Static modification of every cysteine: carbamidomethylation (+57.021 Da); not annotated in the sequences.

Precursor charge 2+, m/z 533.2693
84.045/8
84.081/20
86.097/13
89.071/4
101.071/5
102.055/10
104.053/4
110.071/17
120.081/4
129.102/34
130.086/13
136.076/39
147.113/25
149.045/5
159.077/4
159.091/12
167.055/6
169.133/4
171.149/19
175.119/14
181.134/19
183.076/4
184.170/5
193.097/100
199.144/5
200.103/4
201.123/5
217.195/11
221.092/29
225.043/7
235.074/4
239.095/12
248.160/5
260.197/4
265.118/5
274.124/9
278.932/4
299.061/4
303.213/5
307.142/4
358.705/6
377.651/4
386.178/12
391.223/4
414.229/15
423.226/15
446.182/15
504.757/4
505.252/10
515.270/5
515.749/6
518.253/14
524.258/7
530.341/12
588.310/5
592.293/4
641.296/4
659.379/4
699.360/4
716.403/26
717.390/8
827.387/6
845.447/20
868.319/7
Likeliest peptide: GYEGENLRK (confidence 99%)
Molecular formula: C45H72N14O16
Calculated mass: 1064.5251 Da
Error: -1.0 ppm
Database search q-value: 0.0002
Protein's organism: Mus musculus
Stretches of unproven order: N6-L7
Fragment matches:
mz,ion
84.045,Imm-E-H2O
84.081,Imm-K-NH3
86.097,Imm-L/I
102.055,Imm-E
129.102,y1-H2O
130.086,y1-NH3
136.076,Imm-Y
147.113,y1
193.097,a2
221.092,b2
303.213,y2
358.705,y6²⁺
423.226,y7²⁺
504.757,y8²⁺
524.258,p-H2O²⁺
530.341,y4
659.379,y5
716.403,y6
845.447,y7

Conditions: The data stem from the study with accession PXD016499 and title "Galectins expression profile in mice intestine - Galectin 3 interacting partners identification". Species sampled: Mus musculus. Sample details: strain: C57BL/6; material: jejunum enterocytes. Protease used: trypsin. For these spectra the fragmentation method was HCD.